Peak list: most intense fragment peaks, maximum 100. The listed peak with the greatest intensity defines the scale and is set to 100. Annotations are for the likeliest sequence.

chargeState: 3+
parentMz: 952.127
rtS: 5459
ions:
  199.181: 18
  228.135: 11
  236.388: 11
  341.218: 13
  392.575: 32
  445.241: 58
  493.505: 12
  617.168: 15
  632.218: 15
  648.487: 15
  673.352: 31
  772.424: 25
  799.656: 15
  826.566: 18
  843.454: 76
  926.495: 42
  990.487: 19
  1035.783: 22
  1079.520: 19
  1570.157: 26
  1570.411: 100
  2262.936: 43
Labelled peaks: 445.241 = y5, 673.352 = y7, 772.424 = y8, 843.454 = y9, 990.487 = y10, 341.218 = b3, 926.495 = y10-CH4SO, 199.181 = a2
Sequences that fit: {"LINLDADM[+15.9949]FSQMAVDALM[+15.9949]AVEVSGGPK": "long shot, 30%", "LINLDADMFSQM[+15.9949]AVDALM[+15.9949]AVEVSGGPK": "long shot, 30%", "other": "toss-up, 40%"}
The site of the modification is ambiguous.

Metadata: Sample: Schistosoma mansoni. Sample details: material: esophageal fragment; time: adult, 45 days after mouse infection. Digested with trypsin.